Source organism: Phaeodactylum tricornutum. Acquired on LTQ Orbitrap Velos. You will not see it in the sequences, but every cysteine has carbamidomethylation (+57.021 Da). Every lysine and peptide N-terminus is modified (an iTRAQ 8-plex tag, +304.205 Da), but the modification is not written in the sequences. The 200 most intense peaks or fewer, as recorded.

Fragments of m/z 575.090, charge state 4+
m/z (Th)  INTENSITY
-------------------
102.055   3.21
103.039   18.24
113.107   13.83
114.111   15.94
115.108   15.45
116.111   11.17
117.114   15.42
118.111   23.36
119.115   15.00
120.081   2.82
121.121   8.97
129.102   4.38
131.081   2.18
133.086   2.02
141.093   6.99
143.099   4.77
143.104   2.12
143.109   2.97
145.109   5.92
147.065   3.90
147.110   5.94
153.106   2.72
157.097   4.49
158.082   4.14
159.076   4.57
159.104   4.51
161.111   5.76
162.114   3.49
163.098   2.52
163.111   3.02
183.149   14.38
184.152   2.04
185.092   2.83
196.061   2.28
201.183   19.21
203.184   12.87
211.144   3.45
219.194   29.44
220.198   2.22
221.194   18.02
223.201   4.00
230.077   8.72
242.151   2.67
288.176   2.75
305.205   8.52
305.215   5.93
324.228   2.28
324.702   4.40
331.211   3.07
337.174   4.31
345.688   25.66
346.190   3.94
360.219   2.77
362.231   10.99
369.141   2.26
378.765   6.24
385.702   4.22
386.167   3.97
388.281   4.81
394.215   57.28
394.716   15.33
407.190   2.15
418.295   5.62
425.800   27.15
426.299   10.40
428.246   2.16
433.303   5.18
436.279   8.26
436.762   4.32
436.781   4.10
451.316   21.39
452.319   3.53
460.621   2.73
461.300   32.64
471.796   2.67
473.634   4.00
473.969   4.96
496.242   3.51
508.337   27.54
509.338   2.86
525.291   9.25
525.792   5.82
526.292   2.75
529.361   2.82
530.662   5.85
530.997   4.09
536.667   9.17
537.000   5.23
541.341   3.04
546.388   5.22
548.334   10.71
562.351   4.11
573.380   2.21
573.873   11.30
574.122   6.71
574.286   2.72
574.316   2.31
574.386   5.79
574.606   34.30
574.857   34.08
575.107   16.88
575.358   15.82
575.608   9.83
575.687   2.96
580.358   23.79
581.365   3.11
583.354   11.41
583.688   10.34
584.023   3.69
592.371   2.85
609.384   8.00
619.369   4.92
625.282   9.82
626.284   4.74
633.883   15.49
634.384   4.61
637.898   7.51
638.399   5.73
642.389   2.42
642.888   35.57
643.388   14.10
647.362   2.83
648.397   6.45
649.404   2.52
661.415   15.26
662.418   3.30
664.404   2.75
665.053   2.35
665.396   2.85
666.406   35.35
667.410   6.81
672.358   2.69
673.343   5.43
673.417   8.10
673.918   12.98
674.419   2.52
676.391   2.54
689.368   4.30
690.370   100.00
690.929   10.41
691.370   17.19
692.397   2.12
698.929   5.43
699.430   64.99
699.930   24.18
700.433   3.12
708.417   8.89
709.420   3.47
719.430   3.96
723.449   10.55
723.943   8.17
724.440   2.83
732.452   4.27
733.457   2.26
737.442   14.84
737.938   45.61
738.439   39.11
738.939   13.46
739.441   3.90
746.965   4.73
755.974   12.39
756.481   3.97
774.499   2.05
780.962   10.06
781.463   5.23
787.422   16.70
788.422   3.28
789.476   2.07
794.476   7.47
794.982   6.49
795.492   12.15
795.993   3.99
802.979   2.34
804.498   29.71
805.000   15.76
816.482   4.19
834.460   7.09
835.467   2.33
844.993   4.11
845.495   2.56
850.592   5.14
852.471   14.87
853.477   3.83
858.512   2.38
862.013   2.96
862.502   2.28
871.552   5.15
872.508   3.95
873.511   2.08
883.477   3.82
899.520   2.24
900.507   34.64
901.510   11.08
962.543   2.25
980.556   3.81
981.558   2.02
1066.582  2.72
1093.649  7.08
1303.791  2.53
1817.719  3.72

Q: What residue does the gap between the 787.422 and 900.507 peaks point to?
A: Observed 113.085, residue mass 113.084, matched to leucine or isoleucine (L/I).

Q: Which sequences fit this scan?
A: GVNDPILKDAGTGK [high, 99%]

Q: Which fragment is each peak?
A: b4 at 690.370; y8^2+ at 699.430; y7^2+ at 642.888; y4 at 666.406; b6 at 900.507; b2 at 461.300; y10^2+ at 804.498; y2 at 508.337; y8^2+ M+1 at 699.930; reporter at 118.111; y1 at 451.316; b4 M+1 at 691.370; b5 at 787.422; reporter at 114.111; y10^2+ M+1 at 805.000; y7-H2O^2+ at 633.883; reporter at 115.108; reporter at 117.114; LKD internal at 661.415; reporter at 119.115; y6 at 852.471; y5 at 737.442; PI-CO internal at 183.149; y7^2+ M+1 at 643.388; reporter at 113.107; y9^2+ at 755.974; y10-H2O^2+ at 795.492; reporter at 116.111; b6 M+1 at 901.510; b1 at 362.231; KD internal at 548.334; b8^2+ at 723.449; b9^2+ at 780.962; y10^3+ at 536.667; reporter at 121.121; ND internal at 230.077; b8^2+ M+1 at 723.943; y3 at 609.384; y6-H2O at 834.460; y4 M+1 at 667.410; y4-H2O at 648.397; tag ion at 305.215; b4-NH3 at 673.343; y10^3+ M+1 at 537.000; b9^2+ M+1 at 781.463; LK internal at 546.388; a2 at 433.303; PILKD internal at 871.552; KDA internal at 619.369; y9-H2O^2+ at 746.965; y7-H2O^2+ M+1 at 634.384; GT internal at 159.076; y4-H2O^2+ at 324.702; LKDA internal at 732.452; b10^2+ at 816.482; b11^2+ at 844.993; y10-H2O^2+ M+1 at 795.993; y9^2+ M+1 at 756.481; y5-H2O at 719.430; a6 at 872.508; y6 M+1 at 853.477; b6-NH3 at 883.477; y1 M+1 at 452.319; PI internal at 211.144; LKD internal M+1 at 662.418; b5 M+1 at 788.422; y8^2+ M+2 at 700.433; y11^2+ at 862.013; y2 M+1 at 509.338; b8^2+ M+2 at 724.440; y5-H2O^2+ at 360.219; b4-H2O at 672.358; b11^2+ M+1 at 845.495; KDAG internal at 676.391; y4-H2O M+1 at 649.404; y6-H2O M+1 at 835.467; y11^2+ M+1 at 862.502; PIL internal at 324.228; LKDA internal M+1 at 733.457; GT-CO internal at 131.081; a6 M+1 at 873.511; ILKD internal at 774.499; PI-CO internal M+1 at 184.152

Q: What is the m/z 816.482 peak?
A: The peak at m/z 816.482 comes from b10^2+, that is, the first 10 residues (GVNDPILKDA), charge 2+.